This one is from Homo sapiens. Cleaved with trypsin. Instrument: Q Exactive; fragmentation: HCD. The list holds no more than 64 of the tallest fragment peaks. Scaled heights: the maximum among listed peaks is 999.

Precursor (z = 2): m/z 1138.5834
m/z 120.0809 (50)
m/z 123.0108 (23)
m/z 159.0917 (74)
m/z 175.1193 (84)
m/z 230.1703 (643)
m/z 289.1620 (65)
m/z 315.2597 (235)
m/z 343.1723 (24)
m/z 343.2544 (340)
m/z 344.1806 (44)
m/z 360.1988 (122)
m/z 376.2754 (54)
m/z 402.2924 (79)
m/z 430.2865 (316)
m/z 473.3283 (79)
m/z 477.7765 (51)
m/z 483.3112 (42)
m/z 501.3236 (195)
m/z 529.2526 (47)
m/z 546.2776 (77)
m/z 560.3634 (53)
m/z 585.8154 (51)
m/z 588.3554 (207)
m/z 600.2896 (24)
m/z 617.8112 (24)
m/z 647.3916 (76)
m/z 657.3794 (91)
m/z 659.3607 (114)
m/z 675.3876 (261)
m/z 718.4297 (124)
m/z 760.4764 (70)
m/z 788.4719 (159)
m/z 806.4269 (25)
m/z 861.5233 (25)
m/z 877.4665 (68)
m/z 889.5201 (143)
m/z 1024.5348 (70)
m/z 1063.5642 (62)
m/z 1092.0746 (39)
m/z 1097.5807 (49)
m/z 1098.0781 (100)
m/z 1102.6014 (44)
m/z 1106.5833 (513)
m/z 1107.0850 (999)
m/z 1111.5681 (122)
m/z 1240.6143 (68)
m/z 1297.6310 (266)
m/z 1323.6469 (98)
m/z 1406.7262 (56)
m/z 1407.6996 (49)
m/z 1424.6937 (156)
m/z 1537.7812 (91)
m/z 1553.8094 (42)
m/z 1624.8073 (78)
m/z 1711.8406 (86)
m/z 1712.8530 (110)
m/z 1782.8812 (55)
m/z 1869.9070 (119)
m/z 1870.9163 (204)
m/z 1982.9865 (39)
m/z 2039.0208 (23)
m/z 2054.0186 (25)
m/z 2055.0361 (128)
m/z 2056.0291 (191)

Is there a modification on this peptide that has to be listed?
Yes. On the peptide: a TMT 6/10/11-plex tag on the N-terminus and oxidation on M8.

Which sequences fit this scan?
(tmt)-LSASSLTM(ox)ESFAFLWAGGR (99%)

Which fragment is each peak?
  1107.0850 precursor-CH4SO^2+ M+1
  230.1703 intact tag
  1106.5833 precursor-CH4SO^2+
  343.2544 b1
  430.2865 b2
  675.3876 b5
  315.2597 a1
  588.3554 b4
  1870.9163 y18-CH4SO M+1
  501.3236 b3
  788.4719 b6
  1424.6937 y13-CH4SO
  889.5201 b7
  360.1988 y4
  1111.5681 y10
  1869.9070 y18-CH4SO
  659.3607 y6
  1712.8530 y16-CH4SO M+1
  1323.6469 y12-CH4SO
  657.3794 b5-H2O
  1537.7812 y14-CH4SO
  1711.8406 y16-CH4SO
  175.1193 y1
  402.2924 a2
  473.3283 a3
  1624.8073 y15-CH4SO
  546.2776 y5
  647.3916 a5
  159.0917 imm W
  760.4764 a6
  1024.5348 y9
  877.4665 y8
  1240.6143 y11
  289.1620 y3
  1782.8812 y17-CH4SO
  560.3634 a4
  120.0809 imm F
  529.2526 y5-NH3
  1553.8094 b13-CH4SO
  483.3112 b3-H2O
  861.5233 a7
  806.4269 y7
  343.1723 y4-NH3